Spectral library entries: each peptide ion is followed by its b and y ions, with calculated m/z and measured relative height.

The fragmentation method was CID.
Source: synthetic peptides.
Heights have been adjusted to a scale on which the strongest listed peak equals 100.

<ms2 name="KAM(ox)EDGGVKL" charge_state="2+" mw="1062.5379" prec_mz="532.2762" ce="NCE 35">
<productMz>200.139 237.158 260.197 347.175 359.265 402.681 416.287 432.710 466.729 468.229 473.308 476.217 588.335 591.244 648.266 705.287 717.378 804.356 864.413 932.451 935.450</productMz>
<ab>1 3 20 2 2 1 2 2 4 7 36 13 5 29 3 9 5 100 5 5 20</ab>
<annotation>"b2" "y5^2" "y2" "b3" "y3" "b8^2" "y4" "y8^2" "b9^2" "y9^2" "y5" "b4" "y6" "b5" "b6" "b7" "y7" "b8" "y8" "b9" "y9"</annotation>
</ms2>

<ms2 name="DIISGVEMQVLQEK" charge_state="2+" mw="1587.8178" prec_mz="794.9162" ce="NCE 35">
<productMz>229.118 276.155 342.202 404.214 429.234 486.256 517.298 585.324 616.366 624.319 680.861 714.367 744.425 845.407 875.466 973.466 1004.508 1072.534 1103.577 1160.598 1185.618 1247.630 1313.677 1360.714 1442.720</productMz>
<ab>2 12 8 52 6 4 48 28 30 10 48 20 24 17 34 23 73 54 13 28 100 43 34 3 10</ab>
<annotation>"b2" "y2" "b3" "y3" "b4" "b5" "y4" "b6" "y5" "y11^2" "y12^2" "b7" "y6" "b8" "y7" "b9" "y8" "b10" "y9" "y10" "b11" "y11" "b12" "y12" "b13"</annotation>
</ms2>

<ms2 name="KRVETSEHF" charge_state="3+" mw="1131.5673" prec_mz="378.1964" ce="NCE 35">
<productMz>166.086 303.145 310.637 415.722 484.251 502.743 519.220 620.267</productMz>
<ab>60 7 7 13 100 27 27 20</ab>
<annotation>"y1" "y2" "y5^2" "b7^2" "b8^2" "y8^2" "y4" "y5"</annotation>
</ms2>

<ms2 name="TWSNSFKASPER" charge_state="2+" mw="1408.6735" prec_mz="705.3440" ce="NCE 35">
<productMz>288.134 375.166 401.214 461.243 488.246 489.209 518.265 553.767 559.283 561.781 576.241 618.288 654.820 687.378 723.310 834.447 851.405 921.479 922.442 1009.474 1035.522 1106.526 1122.554 1235.569</productMz>
<ab>22 2 44 4 67 16 18 4 93 91 7 4 27 100 7 36 7 24 40 18 22 11 69 13</ab>
<annotation>"b2" "b3" "y3" "y8^2" "y4" "b4" "y9^2" "b10^2" "y5" "y10^2" "b5" "b11^2" "y11^2" "y6" "b6" "y7" "b7" "y8" "b8" "b9" "y9" "b10" "y10" "b11"</annotation>
</ms2>

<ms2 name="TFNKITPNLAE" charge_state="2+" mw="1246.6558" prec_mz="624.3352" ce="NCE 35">
<productMz>219.098 249.123 332.182 363.166 401.727 443.256 446.225 458.748 491.261 500.277 515.290 543.277 550.809 573.811 604.345 644.325 705.393 757.409 802.446 885.504 916.489 999.547 1029.573 1100.610</productMz>
<ab>7 8 5 3 3 56 3 5 13 5 21 100 67 9 43 39 100 8 3 85 5 23 28 12</ab>
<annotation>"y2" "b2" "y3" "b3" "b7^2" "y8^2" "y4" "b8^2" "b4" "y9^2" "b9^2" "y5" "b10^2" "y10^2" "b5" "y6" "b6" "y7" "b7" "y8" "b8" "y9" "b9" "b10"</annotation>
</ms2>

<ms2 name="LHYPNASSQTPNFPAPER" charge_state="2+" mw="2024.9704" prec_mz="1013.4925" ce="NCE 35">
<productMz>401.214 414.214 569.304 696.346 716.373 783.378 806.889 813.389 870.410 888.421 927.468 956.950 998.469 1028.516 1099.517 1156.575 1243.607 1310.612 1330.639 1401.676 1457.681 1515.719 1612.771 1625.771 1775.835 1851.866</productMz>
<ab>5 36 17 5 5 3 11 1 4 100 35 10 6 11 15 4 10 3 13 5 12 3 83 5 15 2</ab>
<annotation>"y3" "b3" "y5" "b6" "y6" "b7" "y15^2" "b15^2" "b8" "y16^2" "y8" "y17^2" "b9" "y9" "b10" "y10" "y11" "b12" "y12" "y13" "b13" "y14" "y15" "b15" "y16" "b17"</annotation>
</ms2>

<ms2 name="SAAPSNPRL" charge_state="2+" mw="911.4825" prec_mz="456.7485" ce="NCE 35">
<productMz>159.076 230.114 342.195 377.714 385.256 391.201 499.299 528.241 586.331 683.383 754.421</productMz>
<ab>8 22 100 88 9 3 3 4 4 70 8</ab>
<annotation>"b2" "b3" "y6^2" "y7^2" "y3" "b8^2" "y4" "b6" "y5" "y6" "y7"</annotation>
</ms2>

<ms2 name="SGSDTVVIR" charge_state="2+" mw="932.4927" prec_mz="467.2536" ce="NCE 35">
<productMz>145.061 175.119 232.093 288.203 347.120 387.271 395.227 448.167 486.340 547.236 587.388 646.304 702.414 759.388 789.446</productMz>
<ab>9 14 14 50 27 100 14 27 68 36 50 23 27 9 27</ab>
<annotation>"b2" "y1" "b3" "y2" "b4" "y3" "y7^2" "b5" "y4" "b6" "y5" "b7" "y6" "b8" "y7"</annotation>
</ms2>